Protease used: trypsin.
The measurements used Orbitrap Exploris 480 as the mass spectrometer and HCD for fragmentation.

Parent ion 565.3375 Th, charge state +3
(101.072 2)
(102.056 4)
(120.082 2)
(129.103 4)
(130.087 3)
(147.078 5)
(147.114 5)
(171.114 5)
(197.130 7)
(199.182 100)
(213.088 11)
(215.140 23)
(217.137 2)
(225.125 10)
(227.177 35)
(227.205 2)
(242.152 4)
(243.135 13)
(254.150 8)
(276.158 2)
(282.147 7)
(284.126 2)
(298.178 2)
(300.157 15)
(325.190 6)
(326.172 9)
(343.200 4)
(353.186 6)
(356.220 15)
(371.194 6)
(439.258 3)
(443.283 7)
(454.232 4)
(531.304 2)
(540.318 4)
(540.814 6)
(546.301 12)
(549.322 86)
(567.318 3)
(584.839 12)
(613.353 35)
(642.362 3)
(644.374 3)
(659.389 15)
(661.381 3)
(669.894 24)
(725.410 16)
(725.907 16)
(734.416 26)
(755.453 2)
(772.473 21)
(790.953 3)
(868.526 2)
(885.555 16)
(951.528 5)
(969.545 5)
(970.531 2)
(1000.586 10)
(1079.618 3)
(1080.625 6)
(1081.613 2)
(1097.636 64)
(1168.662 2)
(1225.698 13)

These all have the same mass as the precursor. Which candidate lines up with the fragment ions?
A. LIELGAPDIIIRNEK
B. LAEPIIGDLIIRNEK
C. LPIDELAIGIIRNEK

Select A (LIELGAPDIIIRNEK).

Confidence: high
Peak annotations: 102.056 -> immonium E, 129.103 -> y1-H2O, 130.087 -> y1-NH3, 147.114 -> y1, 171.114 -> internal-LG, 199.182 -> a2, 213.088 -> internal-PD, 215.140 -> internal-IE-CO, 225.125 -> internal-IE-H2O, 227.177 -> b2, 242.152 -> internal-LGA, 243.135 -> internal-IE, 276.158 -> y2, 282.147 -> internal-ELG-H2O, 284.126 -> internal-APD, 300.157 -> internal-ELG, 326.172 -> internal-PDI, 356.220 -> b3, 371.194 -> internal-ELGA, 439.258 -> internal-PDII, 443.283 -> y7^2+, 540.318 -> y9-H2O^2+, 540.814 -> y9-NH3^2+, 546.301 -> y4, 549.322 -> y9^2+, 584.839 -> y10^2+, 613.353 -> y11^2+, 642.362 -> y5-NH3, 659.389 -> y5, 661.381 -> y12-NH3^2+, 669.894 -> y12^2+, 725.410 -> y13-H2O^2+, 725.907 -> y13-NH3^2+, 734.416 -> y13^2+, 755.453 -> y6-NH3, 772.473 -> y6, 790.953 -> y14^2+, 868.526 -> y7-NH3, 885.555 -> y7, 1000.586 -> y8, 1079.618 -> y9-H2O, 1097.636 -> y9, 1168.662 -> y10, 1225.698 -> y11